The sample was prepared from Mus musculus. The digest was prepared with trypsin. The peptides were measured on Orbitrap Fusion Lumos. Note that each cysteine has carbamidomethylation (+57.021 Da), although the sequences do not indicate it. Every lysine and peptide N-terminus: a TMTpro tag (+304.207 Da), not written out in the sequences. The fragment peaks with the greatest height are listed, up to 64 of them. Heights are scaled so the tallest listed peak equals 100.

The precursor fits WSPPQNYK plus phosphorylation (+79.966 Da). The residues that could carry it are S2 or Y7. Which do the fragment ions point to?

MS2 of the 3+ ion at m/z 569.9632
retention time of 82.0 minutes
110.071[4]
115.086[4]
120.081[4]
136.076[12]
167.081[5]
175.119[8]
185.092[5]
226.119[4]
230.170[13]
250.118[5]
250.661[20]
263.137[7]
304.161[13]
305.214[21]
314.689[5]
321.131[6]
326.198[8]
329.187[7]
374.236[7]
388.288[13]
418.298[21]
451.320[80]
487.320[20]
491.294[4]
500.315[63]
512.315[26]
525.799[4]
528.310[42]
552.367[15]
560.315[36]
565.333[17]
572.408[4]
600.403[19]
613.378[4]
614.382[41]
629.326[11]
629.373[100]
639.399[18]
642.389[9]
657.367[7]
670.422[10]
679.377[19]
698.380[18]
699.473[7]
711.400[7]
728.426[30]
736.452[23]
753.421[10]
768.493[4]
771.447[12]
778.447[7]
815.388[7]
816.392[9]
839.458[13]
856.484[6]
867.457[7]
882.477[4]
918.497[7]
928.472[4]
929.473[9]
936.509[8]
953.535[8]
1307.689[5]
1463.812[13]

It sits on S2: WS(ph)PPQNYK. The signal assigned to y(2) at 614.382, y(3) at 728.426 and y(5) at 953.535 is compatible with S2 and not with Y7.

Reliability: confident, 99%
Ions assigned: 451.320 y(1), 614.382 y(2), 728.426 y(3), 856.484 y(4), 953.535 y(5), 525.799 y(6)^2+, 491.294 b(1), 711.400 y(3)-17, 839.458 y(4)-17, 936.509 y(5)-17, 560.315 b(2)-98, 657.367 b(3)-98, 882.477 b(5)-98, 136.076 immonium Y, 305.214 intact tag